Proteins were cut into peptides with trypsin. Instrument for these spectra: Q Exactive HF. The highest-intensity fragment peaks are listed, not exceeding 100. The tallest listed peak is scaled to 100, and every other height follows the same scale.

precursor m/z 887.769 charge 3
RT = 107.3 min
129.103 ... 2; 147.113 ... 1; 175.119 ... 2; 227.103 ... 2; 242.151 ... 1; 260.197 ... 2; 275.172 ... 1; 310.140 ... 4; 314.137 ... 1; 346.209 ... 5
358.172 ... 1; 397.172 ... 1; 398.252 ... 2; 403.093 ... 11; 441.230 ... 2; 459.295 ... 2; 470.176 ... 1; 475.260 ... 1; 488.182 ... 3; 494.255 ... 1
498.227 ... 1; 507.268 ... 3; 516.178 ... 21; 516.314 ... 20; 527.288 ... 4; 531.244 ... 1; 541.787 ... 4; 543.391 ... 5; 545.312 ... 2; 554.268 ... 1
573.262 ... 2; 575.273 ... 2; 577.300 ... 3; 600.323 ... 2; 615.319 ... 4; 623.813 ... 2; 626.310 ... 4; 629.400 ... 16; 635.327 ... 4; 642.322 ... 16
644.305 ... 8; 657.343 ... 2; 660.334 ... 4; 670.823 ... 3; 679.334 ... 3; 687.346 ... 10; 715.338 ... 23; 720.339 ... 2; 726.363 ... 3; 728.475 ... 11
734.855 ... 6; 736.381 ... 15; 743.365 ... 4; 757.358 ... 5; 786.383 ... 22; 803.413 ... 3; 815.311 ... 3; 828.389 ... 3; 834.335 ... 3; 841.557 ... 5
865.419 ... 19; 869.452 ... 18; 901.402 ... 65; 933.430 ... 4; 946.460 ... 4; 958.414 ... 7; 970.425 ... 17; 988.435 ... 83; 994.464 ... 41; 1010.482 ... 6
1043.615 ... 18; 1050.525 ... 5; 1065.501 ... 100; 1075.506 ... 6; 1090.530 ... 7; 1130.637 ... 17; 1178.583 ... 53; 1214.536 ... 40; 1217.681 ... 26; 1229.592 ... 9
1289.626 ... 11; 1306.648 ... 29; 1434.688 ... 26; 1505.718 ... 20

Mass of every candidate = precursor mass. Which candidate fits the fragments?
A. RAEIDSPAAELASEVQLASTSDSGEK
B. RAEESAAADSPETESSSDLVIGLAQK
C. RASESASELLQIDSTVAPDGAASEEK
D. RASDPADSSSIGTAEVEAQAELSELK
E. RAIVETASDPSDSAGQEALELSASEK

B, peptide RAEESAAADSPETESSSDLVIGLAQK. b and y ions matched in the spectrum: 3 for A, 19 for B, 2 for C, 2 for D and 1 for E.

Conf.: 99%
Peaks accounted for:
129.103  y1-H2O
147.113  y1
227.103  int(PE)
242.151  int(GLA)
275.172  y2
314.137  b6-NH3++
346.209  y3
358.172  b7++
459.295  y4
516.314  y5
573.262  b5
629.400  y6
644.305  b6
687.346  a7
715.338  b7
728.475  y7
786.383  b8
841.557  y8
901.402  b9
958.414  b19-H2O++
970.425  b10-H2O
988.435  b10
1043.615  y10
1130.637  y11
1214.536  b12
1217.681  y12